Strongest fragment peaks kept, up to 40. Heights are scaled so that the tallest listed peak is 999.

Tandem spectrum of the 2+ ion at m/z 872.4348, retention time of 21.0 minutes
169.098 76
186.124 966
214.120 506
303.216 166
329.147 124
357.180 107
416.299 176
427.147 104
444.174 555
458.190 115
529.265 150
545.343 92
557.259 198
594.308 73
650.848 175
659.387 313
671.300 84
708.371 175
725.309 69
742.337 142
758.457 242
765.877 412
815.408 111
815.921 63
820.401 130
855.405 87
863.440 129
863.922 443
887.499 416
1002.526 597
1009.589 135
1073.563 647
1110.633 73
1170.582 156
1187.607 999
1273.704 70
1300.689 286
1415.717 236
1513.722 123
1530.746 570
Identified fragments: 303.216 y2, 416.299 y3, 545.343 y4, 659.387 y5, 758.457 y6, 887.499 y7, 1002.526 y8, 1073.563 y9, 1187.607 y10, 594.308 y10++, 1300.689 y11, 650.848 y11++, 1415.717 y12, 1530.746 y13, 765.877 y13++, 815.408 y14++, 214.120 b2, 329.147 b3, 444.174 b4, 557.259 b5, 671.300 b6, 742.337 b7, 1170.582 y10-NH3, 1513.722 y13-NH3, 427.147 b4-NH3, 725.309 b7-NH3, 186.124 a2, 529.265 a5, 863.922 precursor-NH3++, 357.180 internal-NEI, 458.190 internal-DDLN
Candidates, best first:
* NVDDLNADEVNEIRK (prob. 99%)
Modifications: none | Chemical formula: C71H118N22O29 | Theoretical neutral mass: 1742.8435 Da | Share of listed intensity explained: 91% | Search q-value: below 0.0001 | From protein: Small ribosomal subunit protein uS13 (rpsM, Q72CF7) | Location: 44-58 | Protein's organism: Nitratidesulfovibrio vulgaris | Measured neutral mass: 1742.855 Da

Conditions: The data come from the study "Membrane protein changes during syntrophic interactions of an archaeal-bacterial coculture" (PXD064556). The study covers Nitratidesulfovibrio vulgaris str. Hildenborough and Methanococcus maripaludis S2. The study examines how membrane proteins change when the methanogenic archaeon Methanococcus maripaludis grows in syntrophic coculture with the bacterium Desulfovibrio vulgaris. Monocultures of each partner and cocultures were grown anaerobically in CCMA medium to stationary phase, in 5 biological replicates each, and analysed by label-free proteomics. Conditions of this sample: material: whole cells; medium: CCMA medium, anaerobic, 37 °C; time: stationary phase. Proteins were proteolysed with trypsin. Mass spectrometer Orbitrap Exploris 480, fragmentation HCD.